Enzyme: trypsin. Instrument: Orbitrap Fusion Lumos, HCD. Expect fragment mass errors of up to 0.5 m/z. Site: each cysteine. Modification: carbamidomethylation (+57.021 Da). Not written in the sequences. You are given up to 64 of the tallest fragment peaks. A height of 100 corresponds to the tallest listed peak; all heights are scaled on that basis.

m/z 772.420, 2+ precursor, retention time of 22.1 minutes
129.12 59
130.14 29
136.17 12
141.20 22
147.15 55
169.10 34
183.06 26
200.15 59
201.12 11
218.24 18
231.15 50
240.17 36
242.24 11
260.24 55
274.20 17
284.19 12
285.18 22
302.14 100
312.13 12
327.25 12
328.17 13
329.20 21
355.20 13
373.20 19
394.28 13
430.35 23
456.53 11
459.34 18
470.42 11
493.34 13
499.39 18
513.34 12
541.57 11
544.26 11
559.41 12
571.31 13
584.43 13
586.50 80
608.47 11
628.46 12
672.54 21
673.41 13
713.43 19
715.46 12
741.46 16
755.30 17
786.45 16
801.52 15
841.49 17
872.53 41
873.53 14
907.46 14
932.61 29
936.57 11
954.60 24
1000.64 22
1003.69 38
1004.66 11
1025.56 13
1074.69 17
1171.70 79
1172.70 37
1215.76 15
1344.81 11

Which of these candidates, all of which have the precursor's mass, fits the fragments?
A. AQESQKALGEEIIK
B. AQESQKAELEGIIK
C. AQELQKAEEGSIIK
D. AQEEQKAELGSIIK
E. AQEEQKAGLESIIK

Answer: B
Matched b and y ions stand at 15 for A, 18 for B, 11 for C, 12 for D and 12 for E.

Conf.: 0.99
Assignments: 586.50 [b11^2] | 1171.70 [b11] | 200.15 [b2] | 129.12 [y1-H2O] | 260.24 [y2] | 147.15 [y1] | 872.53 [y8] | 1172.70 [b11 isotope] | 183.06 [b2-NH3] | 430.35 [y4] | 1000.64 [y9] | 329.20 [b3] | 672.54 [y6] | 373.20 [y3] | 801.52 [y7] | 1215.76 [y11] | 873.53 [y8 isotope] | 493.34 [b9^2] | 559.41 [y5] | 312.13 [b3-NH3] | 715.46 [a7] | 608.47 [y11^2] | 242.24 [y2-H2O] | 1344.81 [y12] | 544.26 [b5]